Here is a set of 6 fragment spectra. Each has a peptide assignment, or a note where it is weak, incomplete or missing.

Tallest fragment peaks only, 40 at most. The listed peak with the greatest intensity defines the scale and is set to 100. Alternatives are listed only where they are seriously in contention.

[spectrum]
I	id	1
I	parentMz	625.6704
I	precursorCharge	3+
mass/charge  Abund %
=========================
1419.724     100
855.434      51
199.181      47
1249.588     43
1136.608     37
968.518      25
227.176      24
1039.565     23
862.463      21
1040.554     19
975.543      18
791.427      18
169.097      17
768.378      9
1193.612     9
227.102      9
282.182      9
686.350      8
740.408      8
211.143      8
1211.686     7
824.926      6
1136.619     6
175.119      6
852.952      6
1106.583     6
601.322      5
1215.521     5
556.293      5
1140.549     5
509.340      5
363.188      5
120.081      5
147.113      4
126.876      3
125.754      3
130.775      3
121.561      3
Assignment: ILLDPESMLASVNKSEK at M+1
Confidence: 0.99
Modified residues: none
Annotation:
- y1+, 147.113
- a2+, 199.181
- internal PE, 227.102
- b2+, 227.176
- y3+, 363.188
- y7+, 791.427
- b16-H2O++, 855.434
- y8+, 862.463
- y9+, 975.543
- y10+, 1106.583
- y11+, 1193.612
- y13+, 1419.724

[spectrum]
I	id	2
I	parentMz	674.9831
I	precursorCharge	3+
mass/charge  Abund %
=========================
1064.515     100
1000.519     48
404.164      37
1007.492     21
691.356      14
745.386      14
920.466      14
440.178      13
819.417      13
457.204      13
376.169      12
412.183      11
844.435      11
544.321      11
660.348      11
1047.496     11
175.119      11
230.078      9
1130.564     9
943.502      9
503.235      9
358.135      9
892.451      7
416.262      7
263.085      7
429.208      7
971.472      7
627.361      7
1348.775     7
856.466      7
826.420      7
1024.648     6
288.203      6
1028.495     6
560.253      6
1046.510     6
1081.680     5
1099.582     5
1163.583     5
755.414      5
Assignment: C[+39.9949]FIVGADNVGSTQM[+15.9949]QQIR
Confidence: 0.70
Alternatives: something else [0.30]
Annotation:
- y1+, 175.119
- internal DN, 230.078
- a2+, 263.085
- y2+, 288.203
- internal GADN, 358.135
- a3+, 376.169
- b3+, 404.164
- y3+, 416.262
- b4+, 503.235
- y4+, 544.321
- b5+, 560.253
- y5-CH4SO+, 627.361
- y5+, 691.356
- y6-CH4SO+, 755.414
- y6+, 819.417
- y7-CH4SO+, 856.466
- y7+, 920.466
- y8-CH4SO+, 943.502
- y9-CH4SO+, 1000.519
- y8+, 1007.492
- y9-H2O+, 1046.510
- y9-NH3+, 1047.496
- y9+, 1064.515
- y10-CH4SO+, 1099.582
- y10+, 1163.583

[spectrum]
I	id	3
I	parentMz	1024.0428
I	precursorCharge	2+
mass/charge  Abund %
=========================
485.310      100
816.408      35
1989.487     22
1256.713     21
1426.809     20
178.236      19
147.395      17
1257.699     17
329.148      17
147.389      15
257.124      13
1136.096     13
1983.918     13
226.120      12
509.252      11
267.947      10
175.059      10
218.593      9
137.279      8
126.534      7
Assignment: AEQQYGITLLISEDPQIK at M+1
Confidence: 0.90
Modified residues: none
Annotation:
- internal PQ, 226.120
- internal QQ, 257.124
- b3+, 329.148
- y4+, 485.310
- y7+, 816.408
- y11+, 1256.713
- y13+, 1426.809

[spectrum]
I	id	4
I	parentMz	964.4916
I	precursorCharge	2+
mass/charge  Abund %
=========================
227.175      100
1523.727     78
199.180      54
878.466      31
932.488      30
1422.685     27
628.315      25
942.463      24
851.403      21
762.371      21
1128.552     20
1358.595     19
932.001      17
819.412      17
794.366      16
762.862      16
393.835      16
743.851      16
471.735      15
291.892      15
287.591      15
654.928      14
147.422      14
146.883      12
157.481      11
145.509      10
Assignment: LLLTGADDSVHLM[+15.9949]QQGGR at M+1
Confidence: 0.90
Modified residues: oxidation on M13
Annotation:
- a2+, 199.180
- b2+, 227.175
- y6-CH4SO+, 628.315
- y14++, 743.851
- y15++, 794.366
- y8-CH4SO+, 878.466
- y8+, 942.463
- y10+, 1128.552
- y12+, 1358.595
- y15-CH4SO+, 1523.727

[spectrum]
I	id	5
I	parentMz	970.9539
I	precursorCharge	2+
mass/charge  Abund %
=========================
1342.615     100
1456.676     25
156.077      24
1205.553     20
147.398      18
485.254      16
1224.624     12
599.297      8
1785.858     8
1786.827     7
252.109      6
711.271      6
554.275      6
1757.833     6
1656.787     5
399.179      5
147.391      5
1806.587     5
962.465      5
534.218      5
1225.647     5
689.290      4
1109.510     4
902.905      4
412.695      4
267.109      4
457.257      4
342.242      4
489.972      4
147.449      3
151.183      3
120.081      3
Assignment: SLFHNPHVNALPSGYEH with a sodium ion in place of a proton (+21.982 Da); the site is not settled
Confidence: 0.40
Alternatives: something else [0.60]
Annotation:
- Imm-F, 120.081
- y1+, 156.077
- internal HN, 252.109
- internal FHN, 399.179
- a4+, 457.257
- b4+, 485.254
- b5+, 599.297
- y6+, 711.271
- prec-NH3++, 962.465
- y12+, 1342.615
- y13+, 1456.676
- b16+, 1785.858

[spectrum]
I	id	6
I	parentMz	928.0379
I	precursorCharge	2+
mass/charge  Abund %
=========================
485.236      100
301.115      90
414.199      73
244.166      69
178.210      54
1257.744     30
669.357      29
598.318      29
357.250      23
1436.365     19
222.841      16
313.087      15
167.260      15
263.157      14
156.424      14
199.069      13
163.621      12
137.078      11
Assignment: [+43.0058]-EQLAIAAFAQSLLVIPK
Confidence: 0.40
Alternatives: something else [0.60]
Annotation:
- y2+, 244.166
- b2+, 301.115
- y3+, 357.250
- b3+, 414.199
- b4+, 485.236
- b5+, 598.318
- b6+, 669.357

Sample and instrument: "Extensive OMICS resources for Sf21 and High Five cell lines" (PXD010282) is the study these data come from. The study's record names Spodoptera frugiperda and Trichoplusia ni. Proteolytic enzyme: trypsin. Processing: isotope clusters collapsed and converted to charge 1; other peaks left as measured.